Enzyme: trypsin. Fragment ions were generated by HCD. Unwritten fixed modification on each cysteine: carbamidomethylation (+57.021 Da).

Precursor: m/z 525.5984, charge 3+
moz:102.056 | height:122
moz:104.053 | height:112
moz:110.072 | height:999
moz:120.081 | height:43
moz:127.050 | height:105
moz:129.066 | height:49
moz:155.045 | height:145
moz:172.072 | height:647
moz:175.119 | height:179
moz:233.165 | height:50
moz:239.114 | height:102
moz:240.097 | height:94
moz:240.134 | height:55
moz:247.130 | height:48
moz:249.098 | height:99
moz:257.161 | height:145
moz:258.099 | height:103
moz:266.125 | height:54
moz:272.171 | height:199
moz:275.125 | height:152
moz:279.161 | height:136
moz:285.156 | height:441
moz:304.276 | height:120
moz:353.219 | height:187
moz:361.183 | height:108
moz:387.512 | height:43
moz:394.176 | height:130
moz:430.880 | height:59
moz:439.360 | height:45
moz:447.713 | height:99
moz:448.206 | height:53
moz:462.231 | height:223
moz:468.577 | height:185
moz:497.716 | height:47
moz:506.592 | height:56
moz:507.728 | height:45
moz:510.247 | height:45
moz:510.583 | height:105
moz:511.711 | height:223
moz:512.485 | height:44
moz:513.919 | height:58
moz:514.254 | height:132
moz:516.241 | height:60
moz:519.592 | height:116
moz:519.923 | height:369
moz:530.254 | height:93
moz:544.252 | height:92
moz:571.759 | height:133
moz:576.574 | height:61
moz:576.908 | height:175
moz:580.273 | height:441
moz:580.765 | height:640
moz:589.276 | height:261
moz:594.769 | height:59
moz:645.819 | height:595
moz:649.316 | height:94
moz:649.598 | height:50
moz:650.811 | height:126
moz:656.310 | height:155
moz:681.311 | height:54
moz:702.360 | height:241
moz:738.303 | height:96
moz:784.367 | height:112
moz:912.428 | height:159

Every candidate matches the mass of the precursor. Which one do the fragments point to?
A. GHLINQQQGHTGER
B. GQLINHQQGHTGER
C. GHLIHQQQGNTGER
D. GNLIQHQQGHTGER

Pick D, GNLIQHQQGHTGER.

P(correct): 99%
Marked peaks:
imm. E	102.056
imm. H	110.072
b2-NH3	155.045
b2	172.072
y1	175.119
internal HT	239.114
a3	257.161
internal QH	266.125
b3	285.156
y3	361.183
y11+++	430.880
y8-H2O++	447.713
y8-NH3++	448.206
y4	462.231
y12+++	468.577
y13+++	506.592
y9-H2O++	516.241
prec-H2O+++	519.592
prec-NH3+++	519.923
y10-H2O++	580.273
y10-NH3++	580.765
y10++	589.276
y11++	645.819
y6	656.310
y12++	702.360
y7	784.367
y8	912.428